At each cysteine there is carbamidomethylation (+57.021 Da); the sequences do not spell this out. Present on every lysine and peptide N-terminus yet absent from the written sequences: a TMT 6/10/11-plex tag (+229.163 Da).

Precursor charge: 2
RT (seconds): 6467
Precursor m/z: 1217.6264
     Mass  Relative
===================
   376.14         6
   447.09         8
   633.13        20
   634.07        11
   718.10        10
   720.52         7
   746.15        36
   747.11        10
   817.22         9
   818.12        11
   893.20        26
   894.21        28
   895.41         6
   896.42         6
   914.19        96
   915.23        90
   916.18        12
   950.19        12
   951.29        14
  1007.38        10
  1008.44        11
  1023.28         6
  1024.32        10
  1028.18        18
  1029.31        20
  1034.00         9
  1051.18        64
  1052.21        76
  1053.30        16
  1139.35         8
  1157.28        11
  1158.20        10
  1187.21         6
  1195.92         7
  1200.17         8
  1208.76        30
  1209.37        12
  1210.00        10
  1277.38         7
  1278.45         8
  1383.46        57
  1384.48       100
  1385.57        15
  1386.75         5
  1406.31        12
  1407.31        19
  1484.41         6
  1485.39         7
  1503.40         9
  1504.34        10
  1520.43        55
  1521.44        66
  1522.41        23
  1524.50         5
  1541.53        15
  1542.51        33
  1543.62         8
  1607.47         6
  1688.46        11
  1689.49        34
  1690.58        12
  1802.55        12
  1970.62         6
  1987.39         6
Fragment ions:
- y(1)+, 376.14
- y(2)+, 447.09
- y(5)+, 817.22
- y(6)+, 914.19
- y(8)+, 1157.28
- y(10)+, 1383.46
- y(11)+, 1484.41
- y(12)+, 1541.53
- y(13)+, 1688.46
- b(5)+, 746.15
- b(6)+, 893.20
- b(7)+, 950.19
- b(8)+, 1051.18
- b(10)+, 1277.38
- b(11)+, 1406.31
- b(12)+, 1520.43
- y(8)-H2O+, 1139.35
- y(12)-NH3+, 1524.50
- b(12)-NH3+, 1503.40
- b(16)-NH3+, 1970.62
- a(5)+, 718.10
- a(8)+, 1023.28
- y(3)+ or b(4)+, 633.13
- y(7)+ or y(17)-H2O++, 1028.18
- precursor-NH3++, 1209.37
- b(5)+ M+1, 747.11
- y(8)+ M+1, 1158.20
- b(12)-NH3+ M+1, 1504.34
Candidate peptides:
#1 MASNIFGTPEENPPSWAK, probability 99%
Formula: C104[13C]8H170N24[15N]2O32S
Calculated mass: 2433.2404 Da
Precursor error: -0.9 ppm
Bond coverage: 10 of 17
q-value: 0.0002
Protein: Jupiter microtubule associated homolog 1 (Jpt1, P97825)
Location: 47-64
Organism: Mus musculus
Precursor neutral mass: 2433.238 Da

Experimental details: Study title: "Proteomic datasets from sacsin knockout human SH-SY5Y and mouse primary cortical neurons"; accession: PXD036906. Material from Mus musculus was analysed. Proteins were proteolysed with trypsin. Fragment ions were generated by CID. MS2 resolution: low (0.5 m/z tolerance).